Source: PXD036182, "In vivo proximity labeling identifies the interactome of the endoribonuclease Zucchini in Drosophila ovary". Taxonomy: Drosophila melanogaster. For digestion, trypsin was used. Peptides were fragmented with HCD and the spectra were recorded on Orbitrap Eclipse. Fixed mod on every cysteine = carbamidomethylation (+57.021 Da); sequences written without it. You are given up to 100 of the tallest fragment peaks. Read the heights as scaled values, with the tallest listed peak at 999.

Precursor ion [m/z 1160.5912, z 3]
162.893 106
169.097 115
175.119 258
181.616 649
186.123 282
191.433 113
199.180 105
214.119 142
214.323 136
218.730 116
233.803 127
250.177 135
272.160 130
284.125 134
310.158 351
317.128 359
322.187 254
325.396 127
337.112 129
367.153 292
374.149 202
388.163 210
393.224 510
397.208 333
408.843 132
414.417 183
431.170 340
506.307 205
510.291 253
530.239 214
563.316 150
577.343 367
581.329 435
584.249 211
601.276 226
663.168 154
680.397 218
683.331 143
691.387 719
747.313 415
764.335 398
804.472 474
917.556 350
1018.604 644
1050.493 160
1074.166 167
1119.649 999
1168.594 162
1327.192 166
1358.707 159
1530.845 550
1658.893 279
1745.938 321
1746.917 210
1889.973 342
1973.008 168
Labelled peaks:
m/z 175.12: y1 +R
m/z 322.19: y2 +F
m/z 393.22: y3 +A
m/z 506.31: y4 +L
m/z 577.34: y5 +A
m/z 691.39: y6 +N
m/z 804.47: y7 +L
m/z 917.56: y8 +L
m/z 1018.60: y9 +T
m/z 1119.65: y10 +T
m/z 1530.85: y12 +GK(+226.08)
m/z 1658.89: y14 +GA
m/z 1745.94: y15 +S
m/z 1889.97: y17 +GS
m/z 1358.71: y25 2+
m/z 214.12: b2 +NV
m/z 374.15: b3 +C
m/z 431.17: b4 +G
m/z 530.24: b5 +V
m/z 601.28: b6 +A
m/z 764.34: b7 +Y
m/z 584.25: b6-NH3
m/z 747.31: b7-NH3
m/z 186.12: a2
m/z 284.13: internal-PGE
m/z 317.13: internal-VCG
m/z 388.16: internal-CGVA
m/z 397.21: internal-PGEL
m/z 510.29: internal-PGELL
m/z 581.33: internal-PGELLA
Candidate: NVCGVAYPGELLAVM(+15.99)GSSGAGK(+226.08)TTLLNALAFR
How sure: leaning
Other candidates: NVCGVAYP(+15.99)GELLAVMGSSGAGK(+226.08)TTLLNALAFR [doubtful]
Positional isomers that this scan does not fully resolve.
Precursor neutral mass: 3478.752 Da